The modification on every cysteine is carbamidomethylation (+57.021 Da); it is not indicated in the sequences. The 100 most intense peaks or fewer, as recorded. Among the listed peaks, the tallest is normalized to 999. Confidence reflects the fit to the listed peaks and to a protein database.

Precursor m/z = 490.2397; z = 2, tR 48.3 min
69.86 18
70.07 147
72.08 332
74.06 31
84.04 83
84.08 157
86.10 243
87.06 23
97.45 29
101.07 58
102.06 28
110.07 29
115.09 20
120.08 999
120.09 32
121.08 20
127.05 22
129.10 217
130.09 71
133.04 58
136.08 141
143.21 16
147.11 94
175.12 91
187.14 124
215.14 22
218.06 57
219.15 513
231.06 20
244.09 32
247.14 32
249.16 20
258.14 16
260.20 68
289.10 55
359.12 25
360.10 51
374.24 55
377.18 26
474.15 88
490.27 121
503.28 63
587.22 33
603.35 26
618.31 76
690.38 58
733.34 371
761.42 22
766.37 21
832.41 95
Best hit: FVDDENLK, 0.99
PTMs: none
Formula: C43H66N10O16
Explained intensity: 74%
Organism: Plasmodium berghei
Residues the ladder does not order: none
Ion assignments: {"72.08": "V immonium", "84.04": "E-H2O immonium", "84.08": "K-NH3 immonium", "86.10": "L/I immonium", "87.06": "N immonium", "102.06": "E immonium", "120.08": "F immonium", "121.08": "F immonium isotope", "129.10": "y1-H2O", "130.09": "y1-NH3", "147.11": "y1", "219.15": "a2", "231.06": "DD internal", "244.09": "EN internal", "247.14": "b2", "260.20": "y2", "359.12": "DEN internal", "360.10": "DDE internal", "374.24": "y3", "474.15": "DDEN internal", "503.28": "y4", "618.31": "y5", "733.34": "y6", "832.41": "y7"}

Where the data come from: Digest: trypsin. MS instrument: Q Exactive Plus.